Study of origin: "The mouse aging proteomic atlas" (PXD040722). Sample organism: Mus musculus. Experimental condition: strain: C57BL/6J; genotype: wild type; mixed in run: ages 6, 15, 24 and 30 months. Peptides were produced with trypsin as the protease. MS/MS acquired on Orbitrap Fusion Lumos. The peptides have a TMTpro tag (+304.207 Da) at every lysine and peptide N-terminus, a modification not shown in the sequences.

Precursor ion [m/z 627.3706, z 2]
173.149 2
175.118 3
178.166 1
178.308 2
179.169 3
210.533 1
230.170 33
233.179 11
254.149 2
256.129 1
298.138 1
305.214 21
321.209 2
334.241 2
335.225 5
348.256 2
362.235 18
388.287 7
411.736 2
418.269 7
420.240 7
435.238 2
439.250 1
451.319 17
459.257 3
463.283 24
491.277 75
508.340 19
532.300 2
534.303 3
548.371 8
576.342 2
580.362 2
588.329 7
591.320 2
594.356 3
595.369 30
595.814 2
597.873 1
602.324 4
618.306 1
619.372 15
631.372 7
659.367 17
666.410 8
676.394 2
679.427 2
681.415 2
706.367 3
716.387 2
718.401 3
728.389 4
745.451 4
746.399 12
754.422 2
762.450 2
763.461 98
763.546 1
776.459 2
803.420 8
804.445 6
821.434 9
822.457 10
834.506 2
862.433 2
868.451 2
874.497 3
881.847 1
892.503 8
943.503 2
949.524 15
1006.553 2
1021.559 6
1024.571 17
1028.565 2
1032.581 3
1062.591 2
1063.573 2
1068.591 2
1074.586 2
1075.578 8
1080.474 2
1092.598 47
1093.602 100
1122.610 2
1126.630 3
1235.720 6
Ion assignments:
y1: 451.319
y2: 508.340
y3: 595.369
y4: 666.410
y5: 763.461
y6: 892.503
b1: 362.235
b2: 491.277
b3: 588.329
b4: 659.367
b5: 746.399
b6: 803.420
y5-H2O: 745.451
y6-H2O: 874.497
b5-H2O: 728.389
a1: 334.241
a2: 463.283
a4: 631.372
a5: 718.401
internal-PAS: 256.129
internal-EPA: 298.138
tag ion: 305.214
Proposed peptide: GEPASGK (prob. 0.99)
Modified residues: only the fixed ones
Chemical formula: C42[13C]14H94N10[15N]4O17
Precursor mass error: -0.5 ppm
Intensity explained: 48%
Bonds covered: 6 of 6
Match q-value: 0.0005
Source protein: Vesicle-fusing ATPase (Nsf, P46460)
Protein positions: 162-168
Measured neutral mass: 1252.727 Da
Residues whose order the peaks leave open: none